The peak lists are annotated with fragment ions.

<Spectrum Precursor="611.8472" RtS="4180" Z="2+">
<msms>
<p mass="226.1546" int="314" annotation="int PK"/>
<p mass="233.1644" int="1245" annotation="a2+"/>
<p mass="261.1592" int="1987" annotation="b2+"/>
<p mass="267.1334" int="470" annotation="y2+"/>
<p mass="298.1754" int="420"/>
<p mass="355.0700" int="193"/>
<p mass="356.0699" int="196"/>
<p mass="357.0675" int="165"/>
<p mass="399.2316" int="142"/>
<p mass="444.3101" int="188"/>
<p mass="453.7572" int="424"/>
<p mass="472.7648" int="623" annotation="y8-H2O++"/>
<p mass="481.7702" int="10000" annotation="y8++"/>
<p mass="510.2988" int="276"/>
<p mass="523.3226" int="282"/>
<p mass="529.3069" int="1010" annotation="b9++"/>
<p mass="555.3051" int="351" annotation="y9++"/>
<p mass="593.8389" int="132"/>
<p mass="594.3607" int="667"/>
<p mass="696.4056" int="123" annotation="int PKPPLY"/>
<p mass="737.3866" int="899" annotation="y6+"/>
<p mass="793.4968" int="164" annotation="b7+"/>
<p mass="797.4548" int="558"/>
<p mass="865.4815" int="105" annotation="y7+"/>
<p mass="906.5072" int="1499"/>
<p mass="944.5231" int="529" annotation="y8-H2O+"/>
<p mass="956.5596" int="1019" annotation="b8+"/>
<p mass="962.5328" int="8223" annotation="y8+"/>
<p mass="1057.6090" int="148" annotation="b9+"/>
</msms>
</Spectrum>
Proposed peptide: IFPKPPLYTF
Probability correct: 99%
Competing matches: -
Error: +0.1 ppm | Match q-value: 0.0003 | Protein match: Zinc finger protein 518A (ZNF518A, Q6AHZ1)

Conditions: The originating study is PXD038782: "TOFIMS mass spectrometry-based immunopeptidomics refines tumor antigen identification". Origin (species): Homo sapiens. The study implements ion mobility timsTOF mass spectrometry for immunopeptidomics of HLA-presented peptides and compares it with orbitrap-based immunopeptidomics on benign and malignant primary samples of solid tissue and hematological origin. Benign tissue immunopeptidomes were used to build reference databases and to identify tumor antigens. Conditions of this sample: extract: HLA ligand immunoaffinity purification; method: Orbitrap Fusion Lumos DDA. Protease: none. Fragmentation was carried out by CID.